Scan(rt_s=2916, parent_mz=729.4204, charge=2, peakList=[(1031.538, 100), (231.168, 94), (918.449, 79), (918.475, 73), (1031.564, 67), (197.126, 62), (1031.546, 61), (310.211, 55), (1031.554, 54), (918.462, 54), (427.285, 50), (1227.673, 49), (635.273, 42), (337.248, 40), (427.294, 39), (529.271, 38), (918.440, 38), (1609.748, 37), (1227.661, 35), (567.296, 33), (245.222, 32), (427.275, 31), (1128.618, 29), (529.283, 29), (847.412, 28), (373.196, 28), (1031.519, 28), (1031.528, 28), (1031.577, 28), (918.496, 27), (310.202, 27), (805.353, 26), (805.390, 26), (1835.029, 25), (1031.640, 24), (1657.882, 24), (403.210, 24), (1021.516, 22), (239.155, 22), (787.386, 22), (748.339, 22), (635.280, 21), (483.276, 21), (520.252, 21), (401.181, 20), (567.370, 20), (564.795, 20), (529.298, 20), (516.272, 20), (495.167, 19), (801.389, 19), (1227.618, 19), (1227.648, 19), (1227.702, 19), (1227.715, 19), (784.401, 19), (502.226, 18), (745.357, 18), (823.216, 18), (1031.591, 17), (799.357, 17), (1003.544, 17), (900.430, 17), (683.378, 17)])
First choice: IPSSFTDVALPVLV
Confidence in the match: strong
Competing matches: n/a
Modified residues: none; Error: +5.8 ppm; Intensity explained: 26%; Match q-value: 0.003; Species: Homo sapiens; Neutral mass: 1456.826 Da; Residues the ladder does not order: I1-D7, L13-V14
Fragment ions:
1031.538,b10
231.168,y2
310.211,int. LPV
918.462,b9
635.273,int. PSSFTD
427.294,y4
1227.661,b12
1128.618,b11
847.412,b8
748.339,b7
1003.544,a10
900.430,b9-18

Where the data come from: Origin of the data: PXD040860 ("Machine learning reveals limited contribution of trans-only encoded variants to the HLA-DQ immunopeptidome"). Source species: Homo sapiens. Conditions of this sample: run type: fraction series; strain: IHW09093; material: HLA-homozygous B lymphoblastoid cells; medium: RPMI with 15% fetal bovine serum and sodium pyruvate; extract: HLA-DQ-bound peptides (SPVL3 antibody affinity eluate); fraction: RP-HPLC fraction 28. No enzymatic digestion preceded the measurement of these peptides. Data were collected on TripleTOF 5600.